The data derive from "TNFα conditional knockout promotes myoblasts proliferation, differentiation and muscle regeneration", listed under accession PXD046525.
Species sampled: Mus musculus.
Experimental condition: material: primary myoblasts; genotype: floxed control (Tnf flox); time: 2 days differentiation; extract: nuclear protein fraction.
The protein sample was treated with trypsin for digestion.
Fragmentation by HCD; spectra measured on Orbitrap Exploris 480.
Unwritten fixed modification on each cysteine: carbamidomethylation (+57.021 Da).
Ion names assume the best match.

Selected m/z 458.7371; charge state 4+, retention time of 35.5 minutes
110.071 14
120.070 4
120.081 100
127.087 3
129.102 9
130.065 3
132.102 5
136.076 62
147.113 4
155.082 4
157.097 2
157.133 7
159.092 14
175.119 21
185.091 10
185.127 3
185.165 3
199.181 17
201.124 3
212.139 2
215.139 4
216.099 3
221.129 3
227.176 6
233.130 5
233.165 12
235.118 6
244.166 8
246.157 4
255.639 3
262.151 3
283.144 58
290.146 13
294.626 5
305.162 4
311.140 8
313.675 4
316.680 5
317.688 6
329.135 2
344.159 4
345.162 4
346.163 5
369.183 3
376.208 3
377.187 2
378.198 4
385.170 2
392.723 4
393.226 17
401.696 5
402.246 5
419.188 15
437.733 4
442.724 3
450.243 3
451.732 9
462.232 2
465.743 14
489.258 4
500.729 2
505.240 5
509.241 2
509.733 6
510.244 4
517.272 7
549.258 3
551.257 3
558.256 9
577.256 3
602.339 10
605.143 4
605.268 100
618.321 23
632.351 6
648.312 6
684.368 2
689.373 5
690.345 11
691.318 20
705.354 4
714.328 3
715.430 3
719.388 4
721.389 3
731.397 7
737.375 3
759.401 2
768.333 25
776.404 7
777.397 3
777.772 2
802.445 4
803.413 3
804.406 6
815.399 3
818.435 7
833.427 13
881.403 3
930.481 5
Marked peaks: 175.119 -> y1+ +R, 246.157 -> y2+ +A, 393.226 -> y3+ +F, 632.351 -> y6+ +GT(-h2o)V, 316.680 -> y6++, 719.388 -> y7+ +S, 776.404 -> y8+ +G, 833.427 -> y9+ +G, 930.481 -> y10+ +P, 465.743 -> y10++, 378.198 -> b6++, 451.732 -> b7++ +F, 120.081 -> b2-H2O++, 376.208 -> b3-H2O+, 737.375 -> b6-H2O+, 442.724 -> b7-H2O++, 509.241 -> PYTF internal, 110.071 -> immonium H, 136.076 -> immonium Y
Sequence: KQHPYTFPGGSGT(-h2o)VFAR - 85%
Calculated monoisotopic mass: 1830.9166 Da
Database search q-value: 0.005
Protein: Polypeptide N-acetylgalactosaminyltransferase 2 (Galnt2, Q6PB93)
Position in protein: 362-378
Taxon: Mus musculus
Residues the ladder does not order: K1-T6, G12-V14